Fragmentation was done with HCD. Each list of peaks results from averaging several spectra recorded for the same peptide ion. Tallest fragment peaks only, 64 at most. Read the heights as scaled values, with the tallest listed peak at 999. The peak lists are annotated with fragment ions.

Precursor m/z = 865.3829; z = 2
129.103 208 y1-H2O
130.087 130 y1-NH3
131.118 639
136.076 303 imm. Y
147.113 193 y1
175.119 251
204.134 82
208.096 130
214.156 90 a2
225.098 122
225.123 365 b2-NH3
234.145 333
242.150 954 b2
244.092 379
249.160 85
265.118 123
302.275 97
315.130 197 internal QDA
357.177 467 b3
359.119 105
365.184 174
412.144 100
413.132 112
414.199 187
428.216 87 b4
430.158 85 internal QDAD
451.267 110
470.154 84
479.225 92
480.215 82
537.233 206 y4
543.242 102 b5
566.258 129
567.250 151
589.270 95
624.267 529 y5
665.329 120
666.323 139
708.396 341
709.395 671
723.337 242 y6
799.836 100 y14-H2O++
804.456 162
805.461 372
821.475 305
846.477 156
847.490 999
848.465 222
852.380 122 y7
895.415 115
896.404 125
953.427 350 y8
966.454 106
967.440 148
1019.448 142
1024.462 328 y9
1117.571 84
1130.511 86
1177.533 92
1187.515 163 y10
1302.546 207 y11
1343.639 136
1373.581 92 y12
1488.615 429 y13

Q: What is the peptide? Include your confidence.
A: IQDADYATEVSNM[Oxidation]S[Acetyl]K [secure, 99%]

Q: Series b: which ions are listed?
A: b2, b3, b4 and b5.

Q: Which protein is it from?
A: Flagellin (fliC, P04949), residues 456 to 470.